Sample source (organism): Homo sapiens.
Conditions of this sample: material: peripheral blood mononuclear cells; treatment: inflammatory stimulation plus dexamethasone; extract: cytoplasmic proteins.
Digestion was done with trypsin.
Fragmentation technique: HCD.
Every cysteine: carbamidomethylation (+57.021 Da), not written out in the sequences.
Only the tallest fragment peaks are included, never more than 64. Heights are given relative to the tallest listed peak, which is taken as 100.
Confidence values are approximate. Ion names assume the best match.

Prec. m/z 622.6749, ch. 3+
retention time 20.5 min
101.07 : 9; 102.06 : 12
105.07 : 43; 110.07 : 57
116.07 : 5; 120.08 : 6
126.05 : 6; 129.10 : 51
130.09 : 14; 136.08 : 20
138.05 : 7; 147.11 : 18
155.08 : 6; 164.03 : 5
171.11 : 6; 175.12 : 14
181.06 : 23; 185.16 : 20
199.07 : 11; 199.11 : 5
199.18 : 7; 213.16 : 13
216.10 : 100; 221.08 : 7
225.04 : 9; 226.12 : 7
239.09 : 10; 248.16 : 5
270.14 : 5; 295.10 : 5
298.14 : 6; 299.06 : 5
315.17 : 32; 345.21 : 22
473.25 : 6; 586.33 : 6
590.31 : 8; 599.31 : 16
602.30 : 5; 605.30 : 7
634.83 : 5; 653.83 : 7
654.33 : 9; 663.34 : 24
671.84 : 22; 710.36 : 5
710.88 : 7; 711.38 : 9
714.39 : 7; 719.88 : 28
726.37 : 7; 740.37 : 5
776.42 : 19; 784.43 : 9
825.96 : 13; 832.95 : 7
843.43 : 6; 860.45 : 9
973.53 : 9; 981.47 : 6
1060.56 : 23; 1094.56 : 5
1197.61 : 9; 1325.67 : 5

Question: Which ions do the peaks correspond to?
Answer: 147.11 [y(1)], 248.16 [y(2)], 345.21 [y(3)], 860.45 [y(7)], 973.53 [y(8)], 1060.56 [y(9)], 1197.61 [y(10)], 599.31 [y(10)^2], 634.83 [y(11)^2], 1325.67 [y(12)], 663.34 [y(12)^2], 719.88 [y(13)^2], 776.42 [y(14)^2], 825.96 [y(15)^2], 216.10 [b(2)], 315.17 [b(3)], 129.10 [y(1)-H2O], 130.09 [y(1)-NH3], 116.07 [y(2)-NH3^2], 590.31 [y(10)-H2O^2], 654.33 [y(12)-H2O^2], 710.88 [y(13)-H2O^2], 711.38 [y(13)-NH3^2], 199.07 [b(2)-NH3], 298.14 [b(3)-NH3], 171.11 [internal-LG], 185.16 [internal-VI-CO], 199.11 [internal-PT], 213.16 [internal-VI], 101.07 [immonium Q], 102.06 [immonium E], 110.07 [immonium H]

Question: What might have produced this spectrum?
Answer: SQVILGAHSITREEPTK, firm

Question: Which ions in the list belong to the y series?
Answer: y1, y2, y3, y7, y8, y9, y10, y11, y12, y13, y14 and y15.

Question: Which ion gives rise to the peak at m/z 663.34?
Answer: m/z 663.34 corresponds to y(12)^2, i.e. the last 12 residues (GAHSITREEPTK), charge 2+.